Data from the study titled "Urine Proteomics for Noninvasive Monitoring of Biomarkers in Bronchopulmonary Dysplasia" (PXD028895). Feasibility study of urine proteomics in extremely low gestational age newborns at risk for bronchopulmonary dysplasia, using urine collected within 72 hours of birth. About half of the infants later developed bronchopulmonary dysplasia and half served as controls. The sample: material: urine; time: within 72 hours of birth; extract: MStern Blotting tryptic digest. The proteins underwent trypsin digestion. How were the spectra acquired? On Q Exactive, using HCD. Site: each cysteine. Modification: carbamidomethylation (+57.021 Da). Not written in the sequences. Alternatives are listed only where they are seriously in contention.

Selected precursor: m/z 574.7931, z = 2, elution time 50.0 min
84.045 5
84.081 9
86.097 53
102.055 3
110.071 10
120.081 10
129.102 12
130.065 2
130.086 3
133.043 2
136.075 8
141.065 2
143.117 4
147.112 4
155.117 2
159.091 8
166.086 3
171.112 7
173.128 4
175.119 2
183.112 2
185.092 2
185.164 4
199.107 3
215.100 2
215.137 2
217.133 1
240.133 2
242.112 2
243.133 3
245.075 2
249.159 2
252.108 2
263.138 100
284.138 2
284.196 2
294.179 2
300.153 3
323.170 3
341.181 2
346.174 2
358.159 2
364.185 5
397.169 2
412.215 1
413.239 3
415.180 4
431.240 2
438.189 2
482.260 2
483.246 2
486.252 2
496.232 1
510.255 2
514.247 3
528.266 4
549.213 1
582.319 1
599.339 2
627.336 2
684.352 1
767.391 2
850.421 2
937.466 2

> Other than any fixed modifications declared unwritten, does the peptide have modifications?
The answer is no.

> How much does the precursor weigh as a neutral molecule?
Computed: 1147.572 Da. Method: (m/z − 1.00728) × 2.

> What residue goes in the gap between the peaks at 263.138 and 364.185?
Between the peaks lies a gap of 101.047, matching threonine (T), for which the residue mass is 101.048.

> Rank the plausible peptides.
LGLEDVGTTPF
Reliability: almost certain, 99%
Alternative assignments: none in contention

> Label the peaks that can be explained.
| m/z | ion |
|---|---|
| 84.045 | imm. E-H2O |
| 86.097 | imm. L/I |
| 102.055 | imm. E |
| 120.081 | imm. F |
| 143.117 | a2 |
| 166.086 | y1 |
| 171.112 | b2 |
| 199.107 | int. TP |
| 215.100 | int. DV |
| 215.137 | int. LE-CO |
| 243.133 | int. LE |
| 245.075 | int. ED |
| 263.138 | y2 |
| 284.196 | b3 |
| 300.153 | int. GLE |
| 346.174 | y3-H2O |
| 358.159 | int. LED |
| 364.185 | y3 |
| 413.239 | b4 |
| 415.180 | int. GLED |
| 510.255 | b5-H2O |
| 528.266 | b5 |
| 599.339 | a6 |
| 627.336 | b6 |
| 684.352 | b7 |
| 767.391 | b8-H2O |

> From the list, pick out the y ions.
y1, y2 and y3.